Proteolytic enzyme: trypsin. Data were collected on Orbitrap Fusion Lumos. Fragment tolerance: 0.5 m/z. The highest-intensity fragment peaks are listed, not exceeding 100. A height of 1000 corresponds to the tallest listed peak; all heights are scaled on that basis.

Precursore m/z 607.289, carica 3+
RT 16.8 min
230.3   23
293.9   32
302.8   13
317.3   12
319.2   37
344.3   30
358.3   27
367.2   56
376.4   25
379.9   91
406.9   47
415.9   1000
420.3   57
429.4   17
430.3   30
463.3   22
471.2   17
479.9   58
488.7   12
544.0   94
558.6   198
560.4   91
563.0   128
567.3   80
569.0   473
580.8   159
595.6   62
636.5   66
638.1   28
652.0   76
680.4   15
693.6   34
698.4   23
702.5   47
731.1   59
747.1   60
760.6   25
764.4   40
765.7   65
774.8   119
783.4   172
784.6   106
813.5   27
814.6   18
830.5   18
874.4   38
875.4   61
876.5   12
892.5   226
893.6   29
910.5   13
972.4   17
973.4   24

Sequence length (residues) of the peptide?
13 residues long.

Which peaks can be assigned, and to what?
319.2 (y3), 420.3 (y4), 567.3 (y5), 430.3 (b2), 293.9 (b3++), 358.3 (b4++), 830.5 (b5), 415.9 (b5++), 479.9 (b6++), 544.0 (b7++), 764.4 (y7-H3PO4), 892.5 (y8-H3PO4), 569.0 (y10-H3PO4++), 698.4 (b4-NH3), 813.5 (b5-NH3), 652.0 (b9-H3PO4++), 702.5 (b10-H3PO4++), 731.1 (b11-H3PO4++), 774.8 (b12-H3PO4++), 814.6 (b5-NH3 M+1), 893.6 (y8-H3PO4 M+1)

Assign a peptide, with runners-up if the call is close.
[TMT6plex]-SLREDQQS[Phospho]FTGSR - near certain

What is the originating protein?
Linker for activation of T-cells family member 2 (LAT2, Q9GZY6), residues 44 to 56.

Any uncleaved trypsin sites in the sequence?
After R3; 1 in total.

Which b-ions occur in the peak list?
b2, b3, b4, b5, b6 and b7.